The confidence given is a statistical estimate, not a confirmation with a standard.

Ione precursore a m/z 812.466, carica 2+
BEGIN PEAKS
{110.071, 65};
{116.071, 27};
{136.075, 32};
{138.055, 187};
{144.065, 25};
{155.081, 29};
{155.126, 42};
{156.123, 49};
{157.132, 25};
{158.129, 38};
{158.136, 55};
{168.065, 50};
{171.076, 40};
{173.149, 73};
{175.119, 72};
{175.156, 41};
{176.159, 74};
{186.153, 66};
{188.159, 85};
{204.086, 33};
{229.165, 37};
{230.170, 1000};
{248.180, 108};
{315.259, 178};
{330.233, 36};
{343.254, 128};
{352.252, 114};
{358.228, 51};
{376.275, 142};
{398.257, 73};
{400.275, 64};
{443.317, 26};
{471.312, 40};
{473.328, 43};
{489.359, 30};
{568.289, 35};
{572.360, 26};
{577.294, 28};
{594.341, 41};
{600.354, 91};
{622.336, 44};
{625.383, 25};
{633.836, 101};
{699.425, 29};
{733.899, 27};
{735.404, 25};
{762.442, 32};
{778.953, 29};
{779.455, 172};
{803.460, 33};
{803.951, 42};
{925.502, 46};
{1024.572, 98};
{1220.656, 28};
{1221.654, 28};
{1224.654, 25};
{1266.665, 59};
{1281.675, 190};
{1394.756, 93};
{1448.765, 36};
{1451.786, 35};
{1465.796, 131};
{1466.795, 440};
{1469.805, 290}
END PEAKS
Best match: none found
Neutral mass: 1622.917 Da

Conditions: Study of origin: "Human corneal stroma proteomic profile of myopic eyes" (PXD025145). The sample originates from Homo sapiens. Sample details: run type: fraction series; material: corneal stroma tissue (surgical lenticule); clinical group: myopia; tmt channels: low myopia (3 pools) and high myopia (3 pools); fraction: fraction 11. Peptides were generated by digestion with trypsin. Instrument and fragmentation method: Q Exactive, HCD.